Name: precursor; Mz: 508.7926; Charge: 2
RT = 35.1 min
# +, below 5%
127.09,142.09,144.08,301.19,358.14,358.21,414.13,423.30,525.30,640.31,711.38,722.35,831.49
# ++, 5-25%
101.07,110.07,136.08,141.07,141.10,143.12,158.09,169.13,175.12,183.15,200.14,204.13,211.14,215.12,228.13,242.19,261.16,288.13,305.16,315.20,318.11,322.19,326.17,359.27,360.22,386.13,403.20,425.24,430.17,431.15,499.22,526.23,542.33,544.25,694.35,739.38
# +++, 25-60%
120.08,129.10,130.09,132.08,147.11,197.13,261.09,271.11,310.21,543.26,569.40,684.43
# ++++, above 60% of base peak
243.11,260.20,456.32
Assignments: 147.11 y1, 260.20 y2, 359.27 y3, 456.32 y4, 569.40 y5, 684.43 y6, 831.49 y7, 129.10 y1-H2O, 130.09 y1-NH3, 242.19 y2-H2O, 430.17 b3-H2O, 431.15 b3-NH3, 543.26 b4-H2O, 640.31 b5-H2O, 739.38 b6-H2O, 158.09 a1, 305.16 a2, 169.13 int PV-CO, 183.15 int LP-CO, 197.13 int PV, 211.14 int LP, 310.21 int LPV, 326.17 int DLP, 423.30 int LPVL, 425.24 int DLPV, 101.07 Imm-Q, 120.08 Imm-F
Suggested sequence: [+57.0215]-QFDLPVLK
Match probability: 65%
Observed mass: 1015.571 Da

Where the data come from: Source organism: Methylomonas sp. The study asks why a single-point mutation (L219M) in alanyl-tRNA synthetase raises lactate tolerance in the methanotroph Methylomonas sp. DH-1. Whole-cell proteomes of strains carrying wild-type AlaRS or AlaRS L219M were compared under normal growth and lactate stress. Sample conditions: strain: DH-1; material: cells; medium: nitrate mineral salts medium with 20% methane. Enzymatic digestion was performed using trypsin. Fragmentation by HCD; spectra measured on Q Exactive Plus.